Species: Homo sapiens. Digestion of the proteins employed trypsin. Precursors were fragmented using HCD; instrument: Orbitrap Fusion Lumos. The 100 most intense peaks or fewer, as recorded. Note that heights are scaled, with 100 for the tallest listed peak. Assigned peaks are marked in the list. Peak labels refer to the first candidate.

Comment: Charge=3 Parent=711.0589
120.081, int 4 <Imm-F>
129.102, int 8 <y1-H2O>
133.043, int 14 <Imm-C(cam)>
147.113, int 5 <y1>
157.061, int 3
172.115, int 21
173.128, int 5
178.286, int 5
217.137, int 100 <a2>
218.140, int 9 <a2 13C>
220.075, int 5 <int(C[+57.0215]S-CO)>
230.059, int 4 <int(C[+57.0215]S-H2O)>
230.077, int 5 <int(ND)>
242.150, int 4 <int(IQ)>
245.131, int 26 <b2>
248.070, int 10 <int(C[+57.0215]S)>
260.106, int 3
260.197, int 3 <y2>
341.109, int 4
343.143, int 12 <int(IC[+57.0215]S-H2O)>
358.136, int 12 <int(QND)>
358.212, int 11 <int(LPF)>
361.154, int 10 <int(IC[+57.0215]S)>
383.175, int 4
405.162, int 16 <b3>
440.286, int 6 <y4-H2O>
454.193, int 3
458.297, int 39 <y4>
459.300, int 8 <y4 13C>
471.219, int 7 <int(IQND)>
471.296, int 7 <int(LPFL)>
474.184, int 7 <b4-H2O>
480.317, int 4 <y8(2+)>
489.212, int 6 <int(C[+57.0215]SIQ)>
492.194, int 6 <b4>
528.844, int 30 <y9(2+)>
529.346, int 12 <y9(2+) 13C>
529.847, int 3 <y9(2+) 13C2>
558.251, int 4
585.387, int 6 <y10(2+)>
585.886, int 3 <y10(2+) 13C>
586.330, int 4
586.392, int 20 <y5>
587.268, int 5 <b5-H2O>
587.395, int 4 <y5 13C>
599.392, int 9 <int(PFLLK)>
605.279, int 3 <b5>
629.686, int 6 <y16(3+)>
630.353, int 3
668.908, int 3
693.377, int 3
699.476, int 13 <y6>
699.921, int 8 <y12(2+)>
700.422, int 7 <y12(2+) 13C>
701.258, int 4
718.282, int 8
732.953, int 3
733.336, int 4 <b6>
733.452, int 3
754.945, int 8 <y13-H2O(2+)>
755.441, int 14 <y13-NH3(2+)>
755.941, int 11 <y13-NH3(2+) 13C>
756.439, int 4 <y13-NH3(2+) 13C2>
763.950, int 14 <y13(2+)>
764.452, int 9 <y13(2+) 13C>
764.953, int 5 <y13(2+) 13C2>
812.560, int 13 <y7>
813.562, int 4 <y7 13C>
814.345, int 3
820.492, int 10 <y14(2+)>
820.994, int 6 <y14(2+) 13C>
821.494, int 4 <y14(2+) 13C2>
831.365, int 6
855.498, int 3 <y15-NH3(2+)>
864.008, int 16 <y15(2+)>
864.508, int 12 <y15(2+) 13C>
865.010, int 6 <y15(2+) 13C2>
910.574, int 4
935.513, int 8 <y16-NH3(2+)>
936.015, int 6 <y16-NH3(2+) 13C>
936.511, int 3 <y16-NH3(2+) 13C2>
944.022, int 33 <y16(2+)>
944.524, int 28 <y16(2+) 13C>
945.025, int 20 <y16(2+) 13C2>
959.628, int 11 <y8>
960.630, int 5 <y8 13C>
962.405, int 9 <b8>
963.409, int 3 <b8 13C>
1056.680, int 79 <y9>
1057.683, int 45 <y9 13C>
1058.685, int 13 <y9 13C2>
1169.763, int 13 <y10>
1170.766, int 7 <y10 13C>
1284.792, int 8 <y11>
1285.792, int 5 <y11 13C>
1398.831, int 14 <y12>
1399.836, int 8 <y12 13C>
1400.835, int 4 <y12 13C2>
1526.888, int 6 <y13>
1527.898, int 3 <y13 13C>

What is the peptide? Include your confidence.
  MIC[+57.0215]SIQNDLPFLLKPTLK, probability 99%